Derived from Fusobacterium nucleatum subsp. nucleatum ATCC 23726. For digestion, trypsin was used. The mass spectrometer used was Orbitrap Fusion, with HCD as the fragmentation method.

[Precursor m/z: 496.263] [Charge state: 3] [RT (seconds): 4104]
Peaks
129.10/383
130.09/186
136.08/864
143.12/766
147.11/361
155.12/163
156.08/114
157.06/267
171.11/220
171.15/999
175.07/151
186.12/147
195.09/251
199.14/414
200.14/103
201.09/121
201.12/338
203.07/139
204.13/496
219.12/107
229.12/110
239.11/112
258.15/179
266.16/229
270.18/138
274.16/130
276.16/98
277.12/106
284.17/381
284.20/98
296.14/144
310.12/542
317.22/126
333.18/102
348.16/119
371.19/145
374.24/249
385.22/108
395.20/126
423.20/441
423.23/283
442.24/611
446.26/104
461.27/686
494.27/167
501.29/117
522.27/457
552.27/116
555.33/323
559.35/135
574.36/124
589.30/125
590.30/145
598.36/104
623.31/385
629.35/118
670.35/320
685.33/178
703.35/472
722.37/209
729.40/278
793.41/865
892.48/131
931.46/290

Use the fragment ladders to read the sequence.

Precursor m/z = 496.263, charge = 3+, neutral mass = 1485.767 Da.

y ions, from the C-terminus, starting at water plus a proton (19.018):
y1 147.11: +128.09 = K
y2 204.13: +57.02 = G
y3 317.22: +113.09 = L/I
y4 374.24: +57.02 = G
y5 461.27: +87.03 = S
y6 574.36: +113.09 = L/I
Final y -> MH+: 912.41 = residues left unassigned

b ions read from the N-terminal end; the starting point is a proton (1.007):
b2 195.09: +194.08 = a mass that would fit G + H
b3 310.12: +115.03 = D
b4 423.20: +113.08 = L/I
b5 522.27: +99.07 = V
b6 685.33: +163.06 = Y

The complement of y 574.36 lies 228.09 from b 685.33: a mass that would fit D + L/I, or E + V, or M + P, or N + N

Putting the steps together: <194.08>DLVY<228.09>LSGLGK. This is not a full sequence. I and L are not distinguished.

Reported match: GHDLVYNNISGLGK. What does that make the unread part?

194.08 Da is GH, whose residues add up to 194.080.
228.09 Da is NN, whose residues add up to 228.086.
The whole peptide comes to 1485.758 Da, against 1485.767 measured.

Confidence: high, 99%
Annotated peaks: 129.10 -> y1-H2O, 130.09 -> y1-NH3, 136.08 -> immonium Y, 147.11 -> y1, 186.12 -> y2-H2O, 195.09 -> b2, 204.13 -> y2, 258.15 -> internal ISG, 310.12 -> b3, 317.22 -> y3, 374.24 -> y4, 395.20 -> a4, 423.20 -> b4, 461.27 -> y5, 494.27 -> a5, 522.27 -> b5, 574.36 -> y6, 685.33 -> b6